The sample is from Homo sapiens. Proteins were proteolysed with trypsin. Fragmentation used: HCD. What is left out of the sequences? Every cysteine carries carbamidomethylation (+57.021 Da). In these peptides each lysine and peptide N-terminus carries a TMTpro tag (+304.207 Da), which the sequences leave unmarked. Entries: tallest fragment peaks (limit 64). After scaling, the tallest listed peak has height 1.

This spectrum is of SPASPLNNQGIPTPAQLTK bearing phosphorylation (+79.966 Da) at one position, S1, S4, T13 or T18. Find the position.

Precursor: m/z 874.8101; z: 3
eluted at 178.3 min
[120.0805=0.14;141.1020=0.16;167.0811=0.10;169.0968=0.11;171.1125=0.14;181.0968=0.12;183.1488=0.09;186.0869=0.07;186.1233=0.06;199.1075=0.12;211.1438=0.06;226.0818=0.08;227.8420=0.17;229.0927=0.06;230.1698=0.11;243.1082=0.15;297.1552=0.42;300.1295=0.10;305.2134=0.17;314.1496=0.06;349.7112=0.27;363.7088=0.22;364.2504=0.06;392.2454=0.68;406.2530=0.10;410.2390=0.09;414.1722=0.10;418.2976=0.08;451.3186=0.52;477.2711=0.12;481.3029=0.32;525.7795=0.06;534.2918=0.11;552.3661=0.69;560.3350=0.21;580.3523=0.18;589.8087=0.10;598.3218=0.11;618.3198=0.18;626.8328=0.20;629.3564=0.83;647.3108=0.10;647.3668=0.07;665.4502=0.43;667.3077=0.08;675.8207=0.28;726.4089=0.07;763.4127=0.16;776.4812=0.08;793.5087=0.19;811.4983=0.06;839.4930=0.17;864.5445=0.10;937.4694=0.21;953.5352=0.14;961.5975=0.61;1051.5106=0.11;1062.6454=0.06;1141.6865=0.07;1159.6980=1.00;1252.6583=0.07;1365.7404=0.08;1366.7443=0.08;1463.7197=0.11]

The modification resides on S4; written in full, SPAS(+79.97)PLNNQGIPTPAQLTK. b1 at 392.2454 and b3 at 560.3350 can be matched with the modification on S4, but not with it on S1. Localization to S4 is in line with y8++ at 580.3523, b6 at 937.4694 and y8 at 1159.6980; localization to T13 is not. Supporting ion data: y2 at 552.3661, y6 at 961.5975 and y8 at 1159.6980. Fit: S4, not T18.

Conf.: high
Annotation: y8 (1159.70); b4-H3PO4 (629.36); y2 (552.37); b1 (392.25); y6 (961.60); y1 (451.32); y3 (665.45); int PAQ (297.16); y6++ (481.30); b6 (937.47); b3 (560.34); y4 (793.51); y8++ (580.35); whole tag (305.21); b6-H3PO4 (839.49); int PA-CO (141.10); int NQ (243.11); int GI (171.11); b7-H3PO4 (953.54); int PT (199.11); int PT-H2O (181.10); b7 (1051.51); int PA (169.10); b11 (1463.72); y5 (864.54); int NQG (300.13); int NNQG (414.17); int PL-CO (183.15); int PAQL (410.24); b11-H3PO4 iso1 (1366.74); b11-H3PO4 (1365.74); y4-NH3 (776.48); int QG (186.09); b5-H3PO4 (726.41); b10-H3PO4 (1252.66); y8-H2O (1141.69); int PL (211.14); y7 (1062.65); a1 (364.25); int NN (229.09)